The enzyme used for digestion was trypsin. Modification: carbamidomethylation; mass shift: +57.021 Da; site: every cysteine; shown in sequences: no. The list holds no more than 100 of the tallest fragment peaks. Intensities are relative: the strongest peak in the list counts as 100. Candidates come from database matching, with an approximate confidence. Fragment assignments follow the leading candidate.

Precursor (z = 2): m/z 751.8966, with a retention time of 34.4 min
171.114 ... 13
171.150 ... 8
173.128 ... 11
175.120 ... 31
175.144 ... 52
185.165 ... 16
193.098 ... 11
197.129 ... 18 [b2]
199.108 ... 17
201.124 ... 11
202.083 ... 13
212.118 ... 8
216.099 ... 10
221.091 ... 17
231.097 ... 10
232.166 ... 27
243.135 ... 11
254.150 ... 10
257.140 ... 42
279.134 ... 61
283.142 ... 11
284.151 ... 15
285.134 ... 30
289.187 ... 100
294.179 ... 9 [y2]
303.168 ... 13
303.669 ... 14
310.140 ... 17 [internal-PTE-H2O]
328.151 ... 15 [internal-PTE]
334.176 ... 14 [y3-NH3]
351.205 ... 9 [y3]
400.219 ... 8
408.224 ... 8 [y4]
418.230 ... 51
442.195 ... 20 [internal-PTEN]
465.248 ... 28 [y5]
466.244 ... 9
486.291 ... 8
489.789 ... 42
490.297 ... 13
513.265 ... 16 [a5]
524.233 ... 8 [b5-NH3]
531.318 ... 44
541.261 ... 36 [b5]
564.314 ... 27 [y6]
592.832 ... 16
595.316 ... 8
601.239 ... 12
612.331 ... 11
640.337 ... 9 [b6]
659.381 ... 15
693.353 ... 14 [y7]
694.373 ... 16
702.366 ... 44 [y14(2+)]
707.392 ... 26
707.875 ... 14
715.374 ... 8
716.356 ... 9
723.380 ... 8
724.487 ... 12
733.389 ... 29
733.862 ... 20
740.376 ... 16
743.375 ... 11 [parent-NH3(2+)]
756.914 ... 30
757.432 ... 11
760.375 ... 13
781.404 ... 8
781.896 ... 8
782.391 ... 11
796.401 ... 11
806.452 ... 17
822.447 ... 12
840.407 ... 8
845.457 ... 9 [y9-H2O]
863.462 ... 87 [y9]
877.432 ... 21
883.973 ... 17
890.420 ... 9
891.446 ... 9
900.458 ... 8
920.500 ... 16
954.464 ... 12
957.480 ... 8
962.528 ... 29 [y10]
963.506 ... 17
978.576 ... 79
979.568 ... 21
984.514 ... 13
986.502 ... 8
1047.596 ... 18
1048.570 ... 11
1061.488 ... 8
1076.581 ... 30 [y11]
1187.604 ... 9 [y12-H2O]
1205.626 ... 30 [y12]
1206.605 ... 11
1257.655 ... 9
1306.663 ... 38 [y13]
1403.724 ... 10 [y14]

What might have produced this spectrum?
VPTENVLGEVGGGFK
Match confidence: confident

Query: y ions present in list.
y2, y3, y4, y5, y6, y7, y9, y10, y11, y12, y13 and y14.

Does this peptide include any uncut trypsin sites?
None were missed.